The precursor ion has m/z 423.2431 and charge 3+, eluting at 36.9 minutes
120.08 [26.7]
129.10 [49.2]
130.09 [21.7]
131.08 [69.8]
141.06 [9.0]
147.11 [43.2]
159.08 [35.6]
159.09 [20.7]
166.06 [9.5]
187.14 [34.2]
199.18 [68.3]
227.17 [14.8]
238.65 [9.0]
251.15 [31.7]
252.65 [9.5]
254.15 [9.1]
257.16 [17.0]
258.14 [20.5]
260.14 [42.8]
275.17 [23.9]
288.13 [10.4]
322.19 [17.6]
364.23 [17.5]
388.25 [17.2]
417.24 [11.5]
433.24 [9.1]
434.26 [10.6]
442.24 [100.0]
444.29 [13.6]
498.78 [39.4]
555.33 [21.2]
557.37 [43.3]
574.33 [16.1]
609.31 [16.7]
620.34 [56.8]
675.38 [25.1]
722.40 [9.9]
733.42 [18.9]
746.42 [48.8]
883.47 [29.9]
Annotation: y1 (147.11) | y2 (275.17) | y3 (388.25) | y4 (574.33) | y5 (675.38) | y6 (746.42) | y7 (883.47) | y7²⁺ (442.24) | y8²⁺ (498.78) | y9²⁺ (555.33) | b2 (159.08) | y1-H2O (129.10) | y1-NH3 (130.09) | y2-H2O (257.16) | y2-NH3 (258.14) | y7-H2O²⁺ (433.24) | b2-H2O (141.06) | b3-H2O (254.15) | b5-H2O²⁺ (252.65) | a2 (131.08) | prec-H2O³⁺ (417.24) | int. IL-CO (199.18) | int. IL (227.17) | int. LH (251.15) | int. TW (288.13) | int. LHA (322.19) | int. ILH (364.23) | immonium W (159.09)
Top candidate: GTILHATWLQK
Chance of being right: 99%
Elemental formula: C59H94N16O15
Precursor error: -0.8 ppm
Intensity explained: 73%
Bonds covered: 9 of 10
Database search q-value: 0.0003
Protein match: C2H2-type domain-containing protein (CELE_Y105E8A.21, Q9NEX6)
Location: 517-527
Taxon: Caenorhabditis elegans
Measured neutral mass: 1266.707 Da
Residues the ladder does not order: G1-T2

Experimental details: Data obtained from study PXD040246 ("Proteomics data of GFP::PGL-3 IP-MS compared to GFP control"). In terms of species, the sample is from Caenorhabditis elegans. The protease here was trypsin. How were the spectra acquired? On Orbitrap Exploris 480, using HCD.